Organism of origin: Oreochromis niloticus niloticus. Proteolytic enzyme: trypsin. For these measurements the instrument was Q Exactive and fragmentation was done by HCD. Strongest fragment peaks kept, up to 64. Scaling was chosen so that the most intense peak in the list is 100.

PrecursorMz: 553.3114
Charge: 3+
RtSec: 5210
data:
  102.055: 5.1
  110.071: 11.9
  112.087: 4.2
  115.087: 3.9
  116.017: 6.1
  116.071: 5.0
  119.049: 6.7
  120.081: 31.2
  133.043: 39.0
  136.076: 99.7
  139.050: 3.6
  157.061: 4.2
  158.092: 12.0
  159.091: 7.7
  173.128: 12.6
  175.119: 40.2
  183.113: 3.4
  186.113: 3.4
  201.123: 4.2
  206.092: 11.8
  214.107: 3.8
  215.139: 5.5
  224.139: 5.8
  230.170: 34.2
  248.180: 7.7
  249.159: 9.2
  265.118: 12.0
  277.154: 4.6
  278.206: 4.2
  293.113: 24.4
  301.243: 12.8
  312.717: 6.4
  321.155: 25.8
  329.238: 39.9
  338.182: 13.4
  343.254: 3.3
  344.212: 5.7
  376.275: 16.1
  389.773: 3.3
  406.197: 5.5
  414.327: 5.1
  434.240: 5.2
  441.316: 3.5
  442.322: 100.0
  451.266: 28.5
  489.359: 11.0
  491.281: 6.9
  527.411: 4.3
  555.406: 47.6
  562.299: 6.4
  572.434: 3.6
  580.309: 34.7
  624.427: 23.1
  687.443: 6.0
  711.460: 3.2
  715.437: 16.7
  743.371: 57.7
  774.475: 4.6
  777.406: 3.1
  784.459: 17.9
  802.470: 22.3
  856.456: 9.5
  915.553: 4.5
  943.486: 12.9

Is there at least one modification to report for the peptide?
Yes, it carries a TMT 6/10/11-plex tag on the N-terminus and carbamidomethylation on C4.

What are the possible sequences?
(+229.16)-VLLC(+57.02)SLYEIYR
Conf.: confident

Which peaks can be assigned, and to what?
- 102.06: imm. E
- 112.09: imm. R-NH3
- 133.04: imm. C(cam)
- 136.08: imm. Y
- 158.09: y1-NH3+
- 173.13: SL-CO internal
- 175.12: y1+
- 183.11: SL-H2O internal
- 201.12: SL internal
- 230.17: intact tag
- 249.16: LY-CO internal
- 265.12: YE-CO internal
- 277.15: LY internal
- 293.11: YE internal
- 301.24: a1+
- 321.16: y2-NH3+
- 329.24: b1+
- 338.18: y2+
- 406.20: LYE internal
- 414.33: a2+
- 434.24: y3-NH3+
- 442.32: b2+
- 451.27: y3+
- 527.41: a3+
- 555.41: b3+
- 562.30: y4-H2O+
- 580.31: y4+
- 687.44: a4+
- 715.44: b4+
- 743.37: y5+
- 774.48: a5+
- 784.46: b5-H2O+
- 802.47: b5+
- 856.46: y6+
- 915.55: b6+
- 943.49: y7+

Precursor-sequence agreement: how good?
Error in ppm: +0.7 (calculated m/z 553.3110).

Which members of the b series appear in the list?
b1, b2, b3, b4, b5 and b6.